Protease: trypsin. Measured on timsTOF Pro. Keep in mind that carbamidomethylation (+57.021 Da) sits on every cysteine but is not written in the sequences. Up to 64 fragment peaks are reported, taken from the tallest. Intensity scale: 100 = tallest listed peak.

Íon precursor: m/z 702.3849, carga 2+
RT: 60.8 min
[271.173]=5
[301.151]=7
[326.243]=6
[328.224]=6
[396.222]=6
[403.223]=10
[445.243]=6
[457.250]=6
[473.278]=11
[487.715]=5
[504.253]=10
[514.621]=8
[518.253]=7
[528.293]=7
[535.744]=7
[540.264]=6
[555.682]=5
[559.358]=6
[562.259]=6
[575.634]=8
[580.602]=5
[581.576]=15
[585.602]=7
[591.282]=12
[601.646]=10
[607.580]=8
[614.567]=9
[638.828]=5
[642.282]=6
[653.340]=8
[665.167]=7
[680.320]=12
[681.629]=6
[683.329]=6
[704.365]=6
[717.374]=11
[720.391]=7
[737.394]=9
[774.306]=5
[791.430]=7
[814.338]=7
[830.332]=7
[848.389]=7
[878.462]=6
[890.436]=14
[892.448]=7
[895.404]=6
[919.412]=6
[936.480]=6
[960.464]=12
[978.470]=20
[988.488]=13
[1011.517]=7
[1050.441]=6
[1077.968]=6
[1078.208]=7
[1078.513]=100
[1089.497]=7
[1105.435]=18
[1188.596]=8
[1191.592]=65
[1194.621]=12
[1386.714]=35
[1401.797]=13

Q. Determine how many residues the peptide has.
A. The peptide is 13 residues long.

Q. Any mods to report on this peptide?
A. None.

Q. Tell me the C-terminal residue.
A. K = lysine.

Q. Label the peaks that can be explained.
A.
1078.513,y10
1191.592,y11
890.436,y8
591.282,y5
504.253,y4
326.243,b3
704.365,y6

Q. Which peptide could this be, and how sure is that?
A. {"VLITSGELSNWGK": "99%"}

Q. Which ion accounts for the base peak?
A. The annotation at m/z 1078.513 is y10, which stands for the last 10 residues (TSGELSNWGK), charge 1+.